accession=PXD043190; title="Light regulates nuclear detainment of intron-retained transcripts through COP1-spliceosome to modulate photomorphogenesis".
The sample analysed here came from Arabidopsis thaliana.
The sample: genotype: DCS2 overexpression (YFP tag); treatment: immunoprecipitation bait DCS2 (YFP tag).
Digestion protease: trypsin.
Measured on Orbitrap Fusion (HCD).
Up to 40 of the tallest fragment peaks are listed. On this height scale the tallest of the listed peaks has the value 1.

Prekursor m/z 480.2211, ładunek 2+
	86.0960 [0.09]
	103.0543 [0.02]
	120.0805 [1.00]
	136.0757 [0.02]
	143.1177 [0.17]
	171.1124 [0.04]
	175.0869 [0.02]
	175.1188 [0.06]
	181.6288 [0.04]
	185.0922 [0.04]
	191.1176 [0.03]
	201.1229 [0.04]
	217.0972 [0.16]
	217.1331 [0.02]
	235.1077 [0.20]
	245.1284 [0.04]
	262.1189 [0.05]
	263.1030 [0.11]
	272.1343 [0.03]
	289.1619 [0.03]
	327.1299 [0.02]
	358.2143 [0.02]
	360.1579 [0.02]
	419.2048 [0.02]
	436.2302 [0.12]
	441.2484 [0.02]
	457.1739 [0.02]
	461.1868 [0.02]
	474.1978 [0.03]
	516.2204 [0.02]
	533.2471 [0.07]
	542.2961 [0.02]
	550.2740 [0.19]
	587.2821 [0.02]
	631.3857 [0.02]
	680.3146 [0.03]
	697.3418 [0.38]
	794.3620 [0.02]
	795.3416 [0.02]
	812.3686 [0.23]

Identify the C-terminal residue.
R (arginine).

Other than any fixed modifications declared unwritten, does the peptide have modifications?
No, nothing to report.

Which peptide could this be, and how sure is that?
FDFNFNR, probability 99%

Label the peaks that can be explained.
- 120.0805: imm. F
- 697.3418: y5
- 812.3686: y6
- 235.1077: a2
- 550.2740: y4
- 436.2302: y3
- 263.1030: b2
- 533.2471: y4-NH3
- 175.1188: y1
- 262.1189: FN internal
- 680.3146: y5-NH3
- 272.1343: y2-NH3
- 289.1619: y2
- 419.2048: y3-NH3
- 794.3620: y6-H2O
- 795.3416: y6-NH3

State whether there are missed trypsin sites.
None present.

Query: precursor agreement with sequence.
The computed m/z is 480.2221; the error is therefore -2.2 ppm.

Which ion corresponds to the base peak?
The ion imm. F gives the peak at m/z 120.0805; it corresponds to the immonium ion of phenylalanine.

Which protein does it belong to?
Alanine--tRNA ligase, chloroplastic/mitochondrial (EMB86, Q9FFC7), residues 687 to 693; number of other genes with the same peptide: 2.